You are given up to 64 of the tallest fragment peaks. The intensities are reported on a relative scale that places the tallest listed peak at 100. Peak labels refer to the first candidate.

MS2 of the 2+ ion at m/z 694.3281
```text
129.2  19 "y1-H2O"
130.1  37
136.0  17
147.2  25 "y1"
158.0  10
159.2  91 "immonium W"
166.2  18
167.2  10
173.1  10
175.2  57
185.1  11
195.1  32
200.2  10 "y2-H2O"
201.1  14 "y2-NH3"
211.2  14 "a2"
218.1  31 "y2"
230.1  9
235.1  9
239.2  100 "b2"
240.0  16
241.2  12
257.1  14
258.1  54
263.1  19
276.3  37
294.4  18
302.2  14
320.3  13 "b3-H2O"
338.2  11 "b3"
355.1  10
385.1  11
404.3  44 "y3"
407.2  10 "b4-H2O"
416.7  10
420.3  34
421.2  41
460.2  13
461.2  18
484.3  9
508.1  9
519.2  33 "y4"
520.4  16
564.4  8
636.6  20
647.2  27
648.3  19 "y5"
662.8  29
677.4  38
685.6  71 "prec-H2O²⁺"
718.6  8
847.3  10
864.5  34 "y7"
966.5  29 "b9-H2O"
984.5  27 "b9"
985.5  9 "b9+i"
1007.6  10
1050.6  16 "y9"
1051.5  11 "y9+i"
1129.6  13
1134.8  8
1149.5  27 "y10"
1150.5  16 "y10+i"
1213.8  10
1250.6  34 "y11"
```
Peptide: HTVSVTDEDWAK
Estimated confidence: confident, 99%
PTMs: none
Molecular formula: C60H90N16O22
Monoisotopic mass: 1386.6416 Da
Mass error: +0.1 ppm
Share of listed intensity explained: 48%
From protein: Short-chain dehydrogenase/reductase SDR (MSMEI_4257, I7FPS4)
Location: 94-105
Protein's organism: Mycolicibacterium smegmatis
Measured neutral mass: 1386.642 Da
Order taken from the database: S4-V5, T6-D7

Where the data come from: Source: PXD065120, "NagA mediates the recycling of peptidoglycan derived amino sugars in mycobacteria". This sample is of Mycolicibacterium smegmatis origin. Sample conditions: material: whole cells; medium: Middlebrook 7H9; time: mid-exponential phase (OD600 0.8); genotype: nagA deletion mutant. Enzyme: trypsin. The experiment used Orbitrap Fusion as its mass spectrometer. Fragment tolerance: 0.5 m/z.